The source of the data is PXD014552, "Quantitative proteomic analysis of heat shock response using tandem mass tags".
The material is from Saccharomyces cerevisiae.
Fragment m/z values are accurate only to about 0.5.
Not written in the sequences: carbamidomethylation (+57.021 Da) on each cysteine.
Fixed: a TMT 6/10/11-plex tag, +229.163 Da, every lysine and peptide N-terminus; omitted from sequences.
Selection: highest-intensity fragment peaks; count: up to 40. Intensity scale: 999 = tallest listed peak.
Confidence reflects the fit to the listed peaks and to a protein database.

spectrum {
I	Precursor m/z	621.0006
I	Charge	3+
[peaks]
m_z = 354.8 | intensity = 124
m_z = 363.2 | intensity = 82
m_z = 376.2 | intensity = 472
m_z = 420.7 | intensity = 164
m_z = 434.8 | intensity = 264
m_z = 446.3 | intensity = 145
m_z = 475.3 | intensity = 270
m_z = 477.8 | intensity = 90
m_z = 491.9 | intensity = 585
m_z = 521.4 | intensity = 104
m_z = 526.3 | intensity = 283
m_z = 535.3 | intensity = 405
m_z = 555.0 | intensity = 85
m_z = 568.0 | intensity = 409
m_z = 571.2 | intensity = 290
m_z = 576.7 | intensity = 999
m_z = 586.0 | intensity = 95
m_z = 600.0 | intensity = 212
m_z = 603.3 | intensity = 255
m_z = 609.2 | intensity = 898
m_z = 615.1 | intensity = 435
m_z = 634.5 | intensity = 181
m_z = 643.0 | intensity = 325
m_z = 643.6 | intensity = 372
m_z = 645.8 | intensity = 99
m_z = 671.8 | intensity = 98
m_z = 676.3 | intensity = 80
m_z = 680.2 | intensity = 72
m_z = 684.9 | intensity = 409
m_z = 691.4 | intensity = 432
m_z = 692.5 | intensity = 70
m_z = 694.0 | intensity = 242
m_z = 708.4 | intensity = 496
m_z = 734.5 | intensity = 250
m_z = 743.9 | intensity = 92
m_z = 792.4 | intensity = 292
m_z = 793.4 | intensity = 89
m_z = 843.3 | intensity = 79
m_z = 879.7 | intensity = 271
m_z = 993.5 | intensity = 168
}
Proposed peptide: EVLHCNSTDTVK
Certainty: 0.99
Modified residues: only the fixed ones; Mass error: -0.9 ppm; From protein: UBX domain-containing protein 1 (SHP1, P34223); Observed mass: 1859.980 Da; Order not fixed by the main ion series: E1-L3
Interpreted peaks:
b4 2+	354.8
y1	376.2
b5 2+	434.8
y2	475.3
b6 2+	491.9
b7-H2O 2+	526.3
b7 2+	535.3
b3	571.2
b8 2+	586.0
precursor-H2O 3+	615.1
b9-H2O 2+	634.5
b9 2+	643.6
y9 2+	645.8
a4	680.2
b10-H2O 2+	684.9
y4	691.4
y4 isotope	692.5
b10 2+	694.0
b4	708.4
b11-H2O 2+	734.5
y5	792.4
y5 isotope	793.4
y7	993.5